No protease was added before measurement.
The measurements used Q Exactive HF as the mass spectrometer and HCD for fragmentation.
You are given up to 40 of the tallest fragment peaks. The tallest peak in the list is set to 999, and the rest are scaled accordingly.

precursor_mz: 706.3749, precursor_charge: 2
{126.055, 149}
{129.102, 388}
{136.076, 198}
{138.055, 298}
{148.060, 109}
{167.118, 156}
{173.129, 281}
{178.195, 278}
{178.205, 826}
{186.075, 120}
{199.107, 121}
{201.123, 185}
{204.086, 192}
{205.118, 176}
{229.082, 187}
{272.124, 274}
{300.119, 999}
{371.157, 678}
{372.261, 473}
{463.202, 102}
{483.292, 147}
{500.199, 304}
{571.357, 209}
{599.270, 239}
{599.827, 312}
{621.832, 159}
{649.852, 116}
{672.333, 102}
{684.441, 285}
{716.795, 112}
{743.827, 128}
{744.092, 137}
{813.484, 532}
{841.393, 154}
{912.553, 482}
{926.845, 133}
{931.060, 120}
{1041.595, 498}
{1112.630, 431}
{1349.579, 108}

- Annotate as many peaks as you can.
  b3 300.119
b4 371.157
y7 813.484
y9 1041.595
y8 912.553
y3 372.261
y10 1112.630
y1-H2O 129.102
b5 500.199
y6 684.441
a3 272.124
b6 599.270
y5 571.357
b2 229.082
b8 841.393
y4-NH3 483.292
y12²⁺ 649.852

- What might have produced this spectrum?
  (ac)-ADAAEVEIAQPKK (0.99)

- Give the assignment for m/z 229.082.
  The signal at m/z 229.082 corresponds to b2, namely the first 2 residues (AD), charge 1+.

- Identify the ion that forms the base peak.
  The peak at m/z 300.119 is the ion b3, which here means the first 3 residues (ADA), charge 1+.

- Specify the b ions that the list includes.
  b2, b3, b4, b5, b6 and b8.

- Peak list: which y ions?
  y3, y5, y6, y7, y8, y9, y10 and y12.